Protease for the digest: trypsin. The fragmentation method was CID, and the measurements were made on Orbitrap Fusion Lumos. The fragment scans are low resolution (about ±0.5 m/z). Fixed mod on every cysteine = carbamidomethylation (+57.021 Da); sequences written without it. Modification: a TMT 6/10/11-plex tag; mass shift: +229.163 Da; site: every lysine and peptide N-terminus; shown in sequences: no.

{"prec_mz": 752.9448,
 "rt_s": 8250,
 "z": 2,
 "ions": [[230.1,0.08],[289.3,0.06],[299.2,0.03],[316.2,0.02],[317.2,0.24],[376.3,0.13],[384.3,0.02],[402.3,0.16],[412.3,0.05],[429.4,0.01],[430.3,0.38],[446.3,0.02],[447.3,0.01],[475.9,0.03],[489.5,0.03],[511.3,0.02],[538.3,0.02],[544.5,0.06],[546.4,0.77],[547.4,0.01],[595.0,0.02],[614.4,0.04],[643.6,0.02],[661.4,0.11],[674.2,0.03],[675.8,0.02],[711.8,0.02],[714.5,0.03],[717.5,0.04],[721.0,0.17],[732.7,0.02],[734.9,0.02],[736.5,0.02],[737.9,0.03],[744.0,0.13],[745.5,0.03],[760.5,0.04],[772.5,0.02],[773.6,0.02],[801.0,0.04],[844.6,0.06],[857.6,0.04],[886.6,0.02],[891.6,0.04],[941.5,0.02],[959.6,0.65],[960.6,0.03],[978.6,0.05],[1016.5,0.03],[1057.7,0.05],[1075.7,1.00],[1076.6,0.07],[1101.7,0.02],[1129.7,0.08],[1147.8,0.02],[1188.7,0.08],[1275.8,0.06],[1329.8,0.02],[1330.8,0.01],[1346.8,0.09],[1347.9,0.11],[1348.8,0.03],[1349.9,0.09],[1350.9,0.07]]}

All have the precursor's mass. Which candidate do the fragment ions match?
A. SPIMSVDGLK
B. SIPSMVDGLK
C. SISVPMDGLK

B, sequence SIPSMVDGLK.

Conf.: high
Ions assigned:
m/z 289.3: a1
m/z 317.2: b1
m/z 376.3: y1
m/z 402.3: a2
m/z 412.3: b2-H2O
m/z 430.3: b2
m/z 489.5: y2
m/z 538.3: y8++
m/z 546.4: y3
m/z 547.4: y3 isotope
m/z 595.0: y9++
m/z 614.4: b4
m/z 661.4: y4
m/z 717.5: a5
m/z 744.0: precursor-H2O++
m/z 745.5: b5
m/z 760.5: y5
m/z 844.6: b6
m/z 891.6: y6
m/z 959.6: b7
m/z 978.6: y7
m/z 1016.5: b8
m/z 1057.7: y8-H2O
m/z 1075.7: y8
m/z 1076.6: y8 isotope
m/z 1101.7: a9
m/z 1129.7: b9
m/z 1188.7: y9